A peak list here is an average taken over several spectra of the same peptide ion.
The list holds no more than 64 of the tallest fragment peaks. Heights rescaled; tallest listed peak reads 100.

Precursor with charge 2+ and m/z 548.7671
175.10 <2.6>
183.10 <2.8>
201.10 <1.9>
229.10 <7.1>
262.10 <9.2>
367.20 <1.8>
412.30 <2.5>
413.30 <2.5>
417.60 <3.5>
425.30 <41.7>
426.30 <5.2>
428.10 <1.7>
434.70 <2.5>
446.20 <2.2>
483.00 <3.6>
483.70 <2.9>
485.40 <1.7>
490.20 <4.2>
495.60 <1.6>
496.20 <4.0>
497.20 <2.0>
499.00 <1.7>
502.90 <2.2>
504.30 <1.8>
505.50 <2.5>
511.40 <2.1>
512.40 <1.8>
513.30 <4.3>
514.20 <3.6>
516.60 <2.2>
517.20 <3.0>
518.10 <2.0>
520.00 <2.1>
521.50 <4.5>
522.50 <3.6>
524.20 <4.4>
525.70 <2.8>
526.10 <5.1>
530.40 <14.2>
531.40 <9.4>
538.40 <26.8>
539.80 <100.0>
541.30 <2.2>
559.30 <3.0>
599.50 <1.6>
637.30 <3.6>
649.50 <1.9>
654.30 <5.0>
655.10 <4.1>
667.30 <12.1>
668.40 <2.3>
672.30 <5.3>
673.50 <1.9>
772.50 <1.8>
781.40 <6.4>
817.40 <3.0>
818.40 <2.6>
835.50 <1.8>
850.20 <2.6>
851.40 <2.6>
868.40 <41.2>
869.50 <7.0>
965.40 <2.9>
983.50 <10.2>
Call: IDSNEIYSR, probability 0.99
Mods: none; Elemental formula: C46H73N13O18; Share of listed intensity explained: 69%; Cleavages seen: 8 of 8; From protein: ER membrane protein complex subunit 1 (emc1, O13981); Residues: 707-715; Stretches of unproven order: none
Fragment ions: 175.10 = y1+, 201.10 = a2+, 229.10 = b2+, 262.10 = y2+, 425.30 = y3+, 426.30 = y3+ isotope, 434.70 = y7++, 538.40 = y4+, 539.80 = precursor-H2O++, 541.30 = b5-H2O+, 559.30 = b5+, 654.30 = b6-H2O+, 667.30 = y5+, 668.40 = y5+ isotope, 672.30 = b6+, 781.40 = y6+, 817.40 = b7-H2O+, 851.40 = y7-NH3+, 868.40 = y7+, 869.50 = y7+ isotope, 965.40 = y8-H2O+, 983.50 = y8+

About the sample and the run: Species of origin: Schizosaccharomyces pombe. Ion dissociation was performed by CID. The fragment scans are low resolution (about ±0.5 m/z).